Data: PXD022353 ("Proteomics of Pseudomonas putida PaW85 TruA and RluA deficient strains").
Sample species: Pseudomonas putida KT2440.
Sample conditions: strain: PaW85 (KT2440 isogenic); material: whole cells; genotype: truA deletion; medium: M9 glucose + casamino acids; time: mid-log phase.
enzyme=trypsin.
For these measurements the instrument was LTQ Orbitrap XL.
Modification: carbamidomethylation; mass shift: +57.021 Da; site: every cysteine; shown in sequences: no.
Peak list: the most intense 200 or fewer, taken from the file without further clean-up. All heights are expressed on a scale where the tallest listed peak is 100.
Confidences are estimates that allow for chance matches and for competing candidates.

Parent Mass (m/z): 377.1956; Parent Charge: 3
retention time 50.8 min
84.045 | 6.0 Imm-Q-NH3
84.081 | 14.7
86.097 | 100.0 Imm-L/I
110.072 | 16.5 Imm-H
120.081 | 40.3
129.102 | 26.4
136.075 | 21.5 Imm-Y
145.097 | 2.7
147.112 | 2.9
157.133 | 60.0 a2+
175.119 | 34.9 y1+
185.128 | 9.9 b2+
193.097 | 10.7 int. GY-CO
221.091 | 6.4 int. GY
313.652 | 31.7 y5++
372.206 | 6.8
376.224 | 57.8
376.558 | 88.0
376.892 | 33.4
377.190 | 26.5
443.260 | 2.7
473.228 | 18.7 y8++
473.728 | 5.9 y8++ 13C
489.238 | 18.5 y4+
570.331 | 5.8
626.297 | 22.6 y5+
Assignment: ALGYVHAQDR (fairly confident, 90%)
Formula: C49H76N16O15; Matched intensity: 54%; Backbone bonds with an ion: 4 of 9; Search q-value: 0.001; Neutral mass: 1128.565 Da; Stretches of unproven order: A1-L2, G3-V5, A7-D9